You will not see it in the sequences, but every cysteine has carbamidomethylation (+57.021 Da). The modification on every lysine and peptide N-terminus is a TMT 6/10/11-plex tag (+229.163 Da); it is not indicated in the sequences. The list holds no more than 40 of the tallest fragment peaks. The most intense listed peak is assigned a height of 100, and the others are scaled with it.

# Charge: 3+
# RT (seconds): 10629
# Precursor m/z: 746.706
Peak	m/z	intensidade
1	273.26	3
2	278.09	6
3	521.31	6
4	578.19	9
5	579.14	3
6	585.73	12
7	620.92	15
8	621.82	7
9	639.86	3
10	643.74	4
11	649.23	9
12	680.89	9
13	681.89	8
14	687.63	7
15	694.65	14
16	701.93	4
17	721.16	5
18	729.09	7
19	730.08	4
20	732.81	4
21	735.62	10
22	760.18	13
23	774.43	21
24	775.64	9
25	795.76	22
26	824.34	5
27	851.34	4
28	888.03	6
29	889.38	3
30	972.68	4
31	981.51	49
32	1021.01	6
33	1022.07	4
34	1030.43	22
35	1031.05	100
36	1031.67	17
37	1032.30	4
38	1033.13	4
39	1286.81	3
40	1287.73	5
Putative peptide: NAYPVPGLAGAFMAGQWVC (0.90)
Modifications: only the fixed ones
Calculated monoisotopic mass: 2237.0965 Da
Matched intensity: 35%
Backbone bonds with an ion: 10 of 18
Peptide ends: one end was not made by the enzyme
Order not shown by the fragments: N1-Y3, P4-V5, P6-G10, G15-Q16
Marked peaks:
1030.43,b(18)^2+
795.76,b(14)^2+
774.43,b(5)
620.92,b(11)^2+
694.65,b(12)^2+
760.18,b(13)^2+
585.73,b(10)^2+
578.19,b(3)
649.23,y(5)
888.03,b(16)^2+
278.09,y(2)
851.34,y(7)
579.14,b(3) M+1

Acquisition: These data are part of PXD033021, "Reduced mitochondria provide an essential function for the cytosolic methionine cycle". Taxonomy: Paratrimastix pyriformis. Conditions of this sample: material: cells; tmt channels: differential centrifugation subcellular fractions (LOPIT). Enzymatic digestion was performed using trypsin. MS2 spectra: CID, acquired on Orbitrap Fusion. Fragments were measured at unit resolution, so match them within 0.5 m/z.